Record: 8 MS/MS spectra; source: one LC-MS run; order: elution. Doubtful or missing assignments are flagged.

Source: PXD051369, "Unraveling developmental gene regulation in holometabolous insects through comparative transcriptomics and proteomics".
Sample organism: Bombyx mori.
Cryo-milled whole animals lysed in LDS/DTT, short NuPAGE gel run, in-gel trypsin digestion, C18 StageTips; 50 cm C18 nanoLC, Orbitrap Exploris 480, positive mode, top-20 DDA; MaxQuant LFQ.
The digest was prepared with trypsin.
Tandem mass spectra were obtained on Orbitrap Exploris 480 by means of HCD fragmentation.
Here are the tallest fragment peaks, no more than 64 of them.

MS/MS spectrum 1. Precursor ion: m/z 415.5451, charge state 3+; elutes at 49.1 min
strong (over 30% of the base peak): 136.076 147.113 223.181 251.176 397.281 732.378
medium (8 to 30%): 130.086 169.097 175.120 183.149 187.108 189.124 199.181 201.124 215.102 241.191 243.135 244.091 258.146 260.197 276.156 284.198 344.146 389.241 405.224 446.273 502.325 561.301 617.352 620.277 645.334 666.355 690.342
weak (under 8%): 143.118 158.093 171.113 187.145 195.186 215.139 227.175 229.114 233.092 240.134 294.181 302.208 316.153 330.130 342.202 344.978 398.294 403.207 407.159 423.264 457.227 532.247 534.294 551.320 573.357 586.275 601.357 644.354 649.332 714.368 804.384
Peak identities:
* 147.113 = y1+
* 294.181 = y2+
* 644.354 = y5+
* 804.384 = y6+
* 130.086 = y1-NH3+
Proposed peptides:
#1 GALGAAC[Carbamidomethyl]VNHFK (confidence 70%)
#2 something else (confidence 30%)
Neutral mass: 1243.613 Da

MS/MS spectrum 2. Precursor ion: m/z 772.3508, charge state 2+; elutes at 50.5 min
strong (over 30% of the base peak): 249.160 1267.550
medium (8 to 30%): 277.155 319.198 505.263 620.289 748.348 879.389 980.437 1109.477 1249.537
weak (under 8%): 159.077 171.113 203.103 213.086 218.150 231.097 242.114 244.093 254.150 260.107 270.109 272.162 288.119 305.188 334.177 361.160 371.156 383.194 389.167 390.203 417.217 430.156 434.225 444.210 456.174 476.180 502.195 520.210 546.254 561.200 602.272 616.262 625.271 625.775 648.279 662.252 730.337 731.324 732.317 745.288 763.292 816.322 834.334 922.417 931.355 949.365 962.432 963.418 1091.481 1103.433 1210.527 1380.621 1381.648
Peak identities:
* 218.150 = y2+
* 319.198 = y3+
* 434.225 = y4+
* 505.263 = y5+
* 620.289 = y6+
* 748.348 = y7+
* 879.389 = y8+
* 980.437 = y9+
* 1109.477 = y10+
* 1210.527 = y11+
* 1267.550 = y12+
* 1380.621 = y13+
* 277.155 = b2+
* 334.177 = b3+
* 730.337 = y7-H2O+
* 731.324 = y7-NH3+
* 962.432 = y9-H2O+
* 963.418 = y9-NH3+
* 1249.537 = y12-H2O+
* 625.271 = y12-H2O++
* 417.217 = b4-H2O+
* 546.254 = b5-H2O+
* 249.160 = a2+
* 159.077 = internal GT
* 171.113 = internal IG
* 203.103 = internal TE-CO
* 213.086 = internal TE-H2O
* 231.097 = internal TE
* 244.093 = internal QD
* 254.150 = internal IGT-H2O
* 260.107 = internal MQ
* 270.109 = internal GTE-H2O
* 272.162 = internal IGT
* 288.119 = internal GTE
* 389.167 = internal GTET
* 430.156 = internal QDAD
* 476.180 = internal TMQD
* 625.775 = y12-H2O++ M+1
Proposed peptides:
#1 YIGTETMQDADTAK (confidence 99%)
Calculated monoisotopic mass: 1542.6872 Da
Neutral mass: 1542.687 Da
Residues the ladder does not order: A13-K14

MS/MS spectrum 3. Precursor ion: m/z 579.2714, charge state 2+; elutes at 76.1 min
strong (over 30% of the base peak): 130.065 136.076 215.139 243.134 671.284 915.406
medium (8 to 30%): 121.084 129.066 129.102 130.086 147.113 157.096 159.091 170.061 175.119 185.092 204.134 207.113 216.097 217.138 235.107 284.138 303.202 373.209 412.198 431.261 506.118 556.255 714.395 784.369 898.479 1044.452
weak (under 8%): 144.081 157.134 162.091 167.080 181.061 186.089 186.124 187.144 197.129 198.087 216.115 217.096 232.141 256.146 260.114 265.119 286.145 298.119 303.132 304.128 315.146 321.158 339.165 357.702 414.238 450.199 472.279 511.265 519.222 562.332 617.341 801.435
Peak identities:
* 175.119 = y1+
* 556.255 = y4+
* 671.284 = y5+
* 784.369 = y6+
* 915.406 = y7+
* 1044.452 = y8+
* 243.134 = b2+
* 321.158 = y2-NH3+
* 215.139 = a2+
* 136.076 = Y immonium
Proposed peptides:
#1 IEMIDSMYR (confidence 99%)
Calculated monoisotopic mass: 1156.5257 Da
Neutral mass: 1156.528 Da
Residues the ladder does not order: S6-Y8

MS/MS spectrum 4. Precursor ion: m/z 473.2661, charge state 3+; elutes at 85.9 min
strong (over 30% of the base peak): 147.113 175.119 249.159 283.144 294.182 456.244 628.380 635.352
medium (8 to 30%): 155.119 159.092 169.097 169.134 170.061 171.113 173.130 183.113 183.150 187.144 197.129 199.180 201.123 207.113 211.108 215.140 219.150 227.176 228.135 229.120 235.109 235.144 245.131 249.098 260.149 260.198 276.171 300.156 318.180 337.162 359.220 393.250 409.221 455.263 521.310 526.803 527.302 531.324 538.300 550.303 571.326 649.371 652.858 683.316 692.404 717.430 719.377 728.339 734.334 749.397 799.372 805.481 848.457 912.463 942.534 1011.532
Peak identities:
* 147.113 = y1+
* 294.182 = y2+
* 393.250 = y3+
* 197.129 = y3++
* 692.404 = y6+
* 805.481 = y7+
* 942.534 = y8+
* 571.326 = y10++
* 652.858 = y11++
* 912.463 = b8+
* 276.171 = y2-H2O+
* 526.803 = y9-H2O++
* 249.159 = a2+
* 300.156 = internal LDA
* 337.162 = internal AQH
Proposed peptides:
#1 IYAQHLDALVFK (confidence 99%)
Calculated monoisotopic mass: 1416.7765 Da
Neutral mass: 1416.776 Da
Residues the ladder does not order: A3-Q4, D7-A8

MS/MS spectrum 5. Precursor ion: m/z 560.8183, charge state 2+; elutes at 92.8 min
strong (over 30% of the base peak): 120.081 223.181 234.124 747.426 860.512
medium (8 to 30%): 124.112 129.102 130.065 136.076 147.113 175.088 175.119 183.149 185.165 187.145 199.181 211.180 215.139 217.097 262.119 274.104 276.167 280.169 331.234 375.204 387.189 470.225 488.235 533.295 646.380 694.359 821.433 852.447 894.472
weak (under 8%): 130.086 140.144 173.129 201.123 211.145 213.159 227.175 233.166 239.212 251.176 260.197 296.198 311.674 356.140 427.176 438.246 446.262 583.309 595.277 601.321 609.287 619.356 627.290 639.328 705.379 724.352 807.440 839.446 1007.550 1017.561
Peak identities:
* 175.119 = y1+
* 276.167 = y2+
* 595.277 = y5+
* 694.359 = y6+
* 807.440 = y7+
* 894.472 = y8+
* 1007.550 = y9+
* 227.175 = b2+
* 296.198 = b3-H2O+
* 199.181 = a2+
* 120.081 = F immonium
Proposed peptides:
#1 IISIVFGDTR (confidence 90%)
Calculated monoisotopic mass: 1119.6288 Da
Neutral mass: 1119.622 Da
Residues the ladder does not order: F6-D8

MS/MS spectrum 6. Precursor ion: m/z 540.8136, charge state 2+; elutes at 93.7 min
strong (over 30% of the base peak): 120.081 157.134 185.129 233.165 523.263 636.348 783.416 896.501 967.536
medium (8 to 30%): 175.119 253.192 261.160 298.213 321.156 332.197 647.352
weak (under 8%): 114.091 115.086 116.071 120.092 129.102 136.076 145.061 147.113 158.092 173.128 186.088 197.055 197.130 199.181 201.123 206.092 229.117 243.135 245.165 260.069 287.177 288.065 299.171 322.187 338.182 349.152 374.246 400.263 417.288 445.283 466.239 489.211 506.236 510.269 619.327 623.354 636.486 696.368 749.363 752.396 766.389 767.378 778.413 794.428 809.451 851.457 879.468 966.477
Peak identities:
* 175.119 = y1+
* 338.182 = y2+
* 466.239 = y3+
* 523.263 = y4+
* 636.348 = y5+
* 783.416 = y6+
* 896.501 = y7+
* 967.536 = y8+
* 185.129 = b2+
* 298.213 = b3+
* 445.283 = b4+
* 158.092 = y1-NH3+
* 321.156 = y2-NH3+
* 506.236 = y4-NH3+
* 766.389 = y6-NH3+
* 879.468 = y7-NH3+
* 157.134 = a2+
* 417.288 = a4+
* 186.088 = internal GQ
* 233.165 = internal LF-CO
* 261.160 = internal LF
* 299.171 = internal IGQ
* 332.197 = internal ALF
* 349.152 = internal GQY
* 374.246 = internal LFI
* 120.081 = F immonium
* 136.076 = Y immonium
Proposed peptides:
#1 IALFIGQYR (confidence 99%)
Calculated monoisotopic mass: 1079.6128 Da
Neutral mass: 1079.613 Da
Residues the ladder does not order: none

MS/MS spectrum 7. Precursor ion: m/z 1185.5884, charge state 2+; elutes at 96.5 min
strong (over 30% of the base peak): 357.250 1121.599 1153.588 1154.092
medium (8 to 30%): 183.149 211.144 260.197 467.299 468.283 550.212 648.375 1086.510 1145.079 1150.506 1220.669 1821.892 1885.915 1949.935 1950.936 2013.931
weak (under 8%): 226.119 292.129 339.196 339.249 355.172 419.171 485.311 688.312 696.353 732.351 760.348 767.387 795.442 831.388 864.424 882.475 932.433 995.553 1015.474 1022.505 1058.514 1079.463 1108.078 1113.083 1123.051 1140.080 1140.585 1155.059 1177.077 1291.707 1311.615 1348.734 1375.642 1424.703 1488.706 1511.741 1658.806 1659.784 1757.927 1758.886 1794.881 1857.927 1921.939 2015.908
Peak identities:
* 260.197 = y2+
* 357.250 = y3+
* 485.311 = y4+
* 648.375 = y5+
* 795.442 = y6+
* 882.475 = y7+
* 995.553 = y8+
* 1220.669 = y11+
* 1291.707 = y12+
* 419.171 = b3+
* 550.212 = b4+
* 760.348 = b6+
* 831.388 = b7+
* 932.433 = b8+
* 1079.463 = b9+
* 1150.506 = b10+
* 688.312 = b13++
* 1488.706 = b14+
* 2013.931 = b18+
* 467.299 = y4-H2O+
* 468.283 = y4-NH3+
* 355.172 = b3-CH4SO+
* 696.353 = b6-CH4SO+
* 767.387 = b7-CH4SO+
* 1015.474 = b9-CH4SO+
* 1086.510 = b10-CH4SO+
* 1311.615 = b13-CH4SO+
* 1424.703 = b14-CH4SO+
* 1511.741 = b15-CH4SO+
* 1658.806 = b16-CH4SO+
* 1949.935 = b18-CH4SO+
* 732.351 = a6+
* 1153.588 = precursor-CH4SO++
* 1177.077 = precursor-NH3++
* 226.119 = internal APG
* 1154.092 = precursor-CH4SO++ M+1
* 1950.936 = b18-CH4SO+ M+1
Proposed peptides:
#1 M[Oxidation]RDMPIATM[Oxidation]APGALSFYQPLK (confidence 95%)
Calculated monoisotopic mass: 2369.1582 Da
Neutral mass: 2369.162 Da
Residues the ladder does not order: M1-D3, P5-I6, P11-A13, L20-K21

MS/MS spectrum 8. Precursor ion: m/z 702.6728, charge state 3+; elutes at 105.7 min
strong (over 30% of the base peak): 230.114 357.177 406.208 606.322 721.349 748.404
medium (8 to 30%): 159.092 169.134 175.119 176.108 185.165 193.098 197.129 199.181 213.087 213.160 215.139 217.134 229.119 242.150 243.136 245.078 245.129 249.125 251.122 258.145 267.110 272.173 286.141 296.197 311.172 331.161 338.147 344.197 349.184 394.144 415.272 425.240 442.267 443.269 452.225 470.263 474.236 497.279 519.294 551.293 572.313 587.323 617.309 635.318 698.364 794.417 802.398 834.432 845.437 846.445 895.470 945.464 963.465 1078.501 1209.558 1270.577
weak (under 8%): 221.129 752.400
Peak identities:
* 175.119 = y1+
* 272.173 = y2+
* 497.279 = y4+
* 349.184 = y6++
* 794.417 = y7+
* 286.141 = b3+
* 551.293 = y5-NH3+
* 258.145 = a3+
Proposed peptides:
#1 DGIPMLEIPGEC[Carbamidomethyl]PEAPQPR (confidence 90%)
Calculated monoisotopic mass: 2104.9922 Da
Neutral mass: 2104.997 Da
Residues the ladder does not order: D1-I3, P4-C12, E14-A15, P16-Q17
Another precursor seems to contribute: EHAPSIIFMDEIDSIGSSR [z=3] - b2+ 267.110, b3+ 338.147, y4+ 406.208, y5+ 519.294, y6+ 606.322, b6+ 635.318, y7+ 721.349, b7+ 748.404, y8+ 834.432, b8+ 895.470, y10+ 1078.501, b11+ 1270.577